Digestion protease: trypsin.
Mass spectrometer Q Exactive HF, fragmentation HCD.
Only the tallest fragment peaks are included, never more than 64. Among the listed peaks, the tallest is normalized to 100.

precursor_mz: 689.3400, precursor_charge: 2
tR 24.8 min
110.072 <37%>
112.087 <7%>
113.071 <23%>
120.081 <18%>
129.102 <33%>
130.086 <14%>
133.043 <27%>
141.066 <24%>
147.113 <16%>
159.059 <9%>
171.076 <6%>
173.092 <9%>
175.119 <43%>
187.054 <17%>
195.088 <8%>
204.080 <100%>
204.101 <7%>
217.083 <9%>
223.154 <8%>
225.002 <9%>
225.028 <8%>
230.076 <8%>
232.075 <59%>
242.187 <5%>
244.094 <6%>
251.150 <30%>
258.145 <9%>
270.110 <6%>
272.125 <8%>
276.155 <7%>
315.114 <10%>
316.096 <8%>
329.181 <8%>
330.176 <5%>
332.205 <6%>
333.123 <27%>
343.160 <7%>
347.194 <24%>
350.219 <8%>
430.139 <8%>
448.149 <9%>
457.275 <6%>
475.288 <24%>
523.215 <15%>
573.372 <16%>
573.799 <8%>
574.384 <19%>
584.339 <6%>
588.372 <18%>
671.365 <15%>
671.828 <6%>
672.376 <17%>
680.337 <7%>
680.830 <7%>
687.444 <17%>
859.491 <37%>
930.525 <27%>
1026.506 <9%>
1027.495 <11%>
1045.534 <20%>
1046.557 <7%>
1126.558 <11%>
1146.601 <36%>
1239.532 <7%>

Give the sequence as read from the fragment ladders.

Taking the precursor at m/z 689.3400 with its charge of 2+, we get a neutral mass of 1376.665 Da.

y series, read from the C-terminus, beginning at water plus a proton (19.018):
y1 147.113: +128.095 = K
y2 276.155: +129.042 = E
y3 347.194: +71.039 = A
y4 475.288: +128.094 = K
y5 588.372: +113.084 = L/I
y6 687.444: +99.072 = V
y8 859.491: +172.047 = a gap (could be D + G, in either order)
y9 930.525: +71.034 = A
y11 1146.601: +216.076 = a gap (could be D + T, or E + S, in either order)
Mass difference, last y ion to MH+: 231.07 = a gap (could be A + C(+57.02), in either order)

Starting from a proton (1.007), the b series reads from the N-terminus:
b2 232.075: +231.068 = a gap (could be A + C(+57.02), in either order)
b3 333.123: +101.048 = T
b4 448.149: +115.026 = D

Reading, N- to C-terminus: [gap 231.068]TDA[gap 172.047]VLKAEK (unresolved stretches are given as masses). Leu and Ile weigh the same, so both are written L.

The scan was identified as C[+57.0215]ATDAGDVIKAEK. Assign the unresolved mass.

C[+57.0215]A accounts for the 231.068 gap (calc. 231.068).
GD accounts for the 172.047 gap (calc. 172.048).
Whole peptide: calculated 1376.661 Da, measured 1376.665.

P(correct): 99%
Fragment annotation:
204.080 a_2
232.075 b_2
859.491 y_8
1146.601 y_11
129.102 y_1-H2O
930.525 y_9
133.043 a_1
333.123 b_3
475.288 y_4
347.194 y_3
588.372 y_5
687.444 y_6
147.113 y_1
130.086 y_1-NH3
315.114 b_3-H2O
448.149 b_4
173.092 internal AT
217.083 internal TD
258.145 y_2-H2O
573.799 y_11++
430.139 b_4-H2O
329.181 y_3-H2O
272.125 internal GDV
680.337 precursor-H2O++
680.830 precursor-NH3++
343.160 internal AGDV
276.155 y_2
457.275 y_4-H2O
244.094 internal DAG
242.187 internal IK